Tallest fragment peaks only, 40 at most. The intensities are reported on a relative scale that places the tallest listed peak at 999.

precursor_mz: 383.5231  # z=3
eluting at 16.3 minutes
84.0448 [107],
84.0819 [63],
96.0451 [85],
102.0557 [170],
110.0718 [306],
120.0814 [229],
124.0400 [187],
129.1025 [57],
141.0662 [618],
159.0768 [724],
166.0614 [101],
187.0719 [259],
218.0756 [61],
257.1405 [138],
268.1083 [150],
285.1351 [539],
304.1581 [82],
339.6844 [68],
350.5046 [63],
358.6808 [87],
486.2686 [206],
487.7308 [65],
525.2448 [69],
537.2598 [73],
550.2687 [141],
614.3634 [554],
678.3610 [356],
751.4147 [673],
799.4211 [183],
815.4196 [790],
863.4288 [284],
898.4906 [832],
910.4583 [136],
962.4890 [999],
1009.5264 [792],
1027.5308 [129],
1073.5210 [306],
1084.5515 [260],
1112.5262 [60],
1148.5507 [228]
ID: GEFHKM(ox)REV
Certainty: 0.99
Other possibilities: none in contention
Formula: C49H77N15O15S; Calculated mass: 1147.5444 Da; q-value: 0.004; Protein match: 1-phosphatidylinositol 3-phosphate 5-kinase (PIKFYVE, Q9Y2I7); Residues: 1828-1836; Organism: Homo sapiens; Observed mass: 1147.547 Da
Peak labels:
962.4890  y7
898.4906  y7-CH4SO
815.4196  y6
159.0768  a2
614.3634  y5-CH4SO
678.3610  y5
110.0718  immonium H
1073.5210  y8-H2O
187.0719  b2
120.0814  immonium F
1148.5507  precursor
486.2686  y4-CH4SO
102.0557  immonium E
550.2687  y4
1027.5308  y8-CH4SO
84.0448  immonium E-H2O
537.2598  y8-H2O²⁺
339.6844  y5²⁺
84.0819  immonium K-NH3

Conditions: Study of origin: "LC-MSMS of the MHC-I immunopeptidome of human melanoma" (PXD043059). Taxonomy: Homo sapiens. Recorded for this sample: extract: MHC class I immunoprecipitated peptides. Was there a digestion step? No, the peptides were measured without protease treatment. The instrument used was orbitrap.